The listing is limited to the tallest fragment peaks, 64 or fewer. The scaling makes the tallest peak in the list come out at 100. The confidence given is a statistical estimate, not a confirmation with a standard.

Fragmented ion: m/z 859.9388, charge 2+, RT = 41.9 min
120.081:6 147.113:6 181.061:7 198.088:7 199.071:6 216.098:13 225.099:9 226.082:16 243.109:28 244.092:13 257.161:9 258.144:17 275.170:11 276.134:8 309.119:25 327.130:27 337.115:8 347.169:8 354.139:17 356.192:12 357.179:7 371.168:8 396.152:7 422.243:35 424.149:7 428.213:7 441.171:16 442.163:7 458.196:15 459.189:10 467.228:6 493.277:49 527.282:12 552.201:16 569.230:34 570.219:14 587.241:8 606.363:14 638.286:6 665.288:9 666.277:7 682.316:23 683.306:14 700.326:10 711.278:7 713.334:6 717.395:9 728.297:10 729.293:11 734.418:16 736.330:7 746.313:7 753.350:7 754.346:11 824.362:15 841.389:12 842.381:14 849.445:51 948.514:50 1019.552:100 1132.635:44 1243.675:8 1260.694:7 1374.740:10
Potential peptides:
* ESQNQLAVDQIAFQK (prob. 0.99)
Modified residues: none; Error: -0.3 ppm; Matched intensity: 72%; Backbone bonds with an ion: 12 of 14; Protein: Fanconi anemia group D2 protein (FANCD2, Q9BXW9); Observed mass: 1717.863 Da; Order not shown by the fragments: E1-Q3
Peak annotations:
m/z 1019.55: y9
m/z 849.45: y7
m/z 948.51: y8
m/z 493.28: y4
m/z 1132.64: y10
m/z 422.24: y3
m/z 569.23: b5-H2O
m/z 243.11: internal QN
m/z 327.13: b3-H2O
m/z 682.32: b6-H2O
m/z 258.14: y2-NH3
m/z 441.17: b4-H2O
m/z 734.42: y6
m/z 458.20: internal SQNQ
m/z 570.22: b5-NH3
m/z 606.36: y5
m/z 216.10: internal SQ
m/z 244.09: internal DQ
m/z 356.19: internal NQL
m/z 275.17: y2
m/z 1374.74: y12
m/z 700.33: b6
m/z 717.40: y6-NH3
m/z 257.16: y2-H2O
m/z 371.17: internal QNQ
m/z 276.13: internal FQ
m/z 1243.68: y11-NH3
m/z 347.17: internal AFQ
m/z 587.24: b5
m/z 357.18: internal DQI
m/z 428.21: internal DQIA
m/z 1260.69: y11
m/z 198.09: internal SQ-H2O
m/z 753.35: b7-H2O
m/z 120.08: immonium F
m/z 147.11: y1
m/z 199.07: b2-H2O

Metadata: Species of origin: Homo sapiens. Fragmentation method: HCD.